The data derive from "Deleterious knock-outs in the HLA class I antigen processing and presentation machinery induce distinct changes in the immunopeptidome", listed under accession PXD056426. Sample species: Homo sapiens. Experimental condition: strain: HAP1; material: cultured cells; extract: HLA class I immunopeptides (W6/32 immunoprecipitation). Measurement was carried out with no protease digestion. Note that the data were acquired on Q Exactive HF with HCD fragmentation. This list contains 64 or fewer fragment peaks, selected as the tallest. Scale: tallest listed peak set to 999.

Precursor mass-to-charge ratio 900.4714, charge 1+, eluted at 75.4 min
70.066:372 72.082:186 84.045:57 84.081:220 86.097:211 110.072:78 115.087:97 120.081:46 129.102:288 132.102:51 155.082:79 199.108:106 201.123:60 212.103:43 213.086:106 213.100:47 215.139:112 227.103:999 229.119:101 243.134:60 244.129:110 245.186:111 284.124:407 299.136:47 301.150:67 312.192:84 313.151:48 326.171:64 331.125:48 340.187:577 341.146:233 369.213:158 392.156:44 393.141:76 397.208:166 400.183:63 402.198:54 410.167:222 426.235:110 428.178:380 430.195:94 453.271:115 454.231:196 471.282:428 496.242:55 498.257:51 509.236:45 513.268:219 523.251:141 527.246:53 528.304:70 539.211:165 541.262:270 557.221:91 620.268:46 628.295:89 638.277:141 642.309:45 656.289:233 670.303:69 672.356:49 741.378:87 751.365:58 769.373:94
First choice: VESGGPEIL
Certainty: good
Molecular formula: C39H65N9O15
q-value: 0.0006
Residues the ladder does not order: V1-E2, S3-G4
Matched peaks: int(PEI) = 340.187, y4 = 471.282, int(GPE) = 284.124, immonium P = 70.066, int(GGPE) = 341.146, b7 = 656.289, immonium L/I = 86.097, immonium V = 72.082, int(GPEI) = 397.208, b7-H2O = 638.277, y4-H2O = 453.271, y2 = 245.186, b2 = 229.119, b5 = 430.195, b8 = 769.373, a7 = 628.295, a8 = 741.378, y5 = 528.304, a2 = 201.123, b8-H2O = 751.365, immonium E-H2O = 84.045, a5 = 402.198, b6 = 527.246, y1 = 132.102, y7 = 672.356, int(ESGG) = 331.125, int(SGGP) = 299.136, b6-H2O = 509.236, int(GGP) = 212.103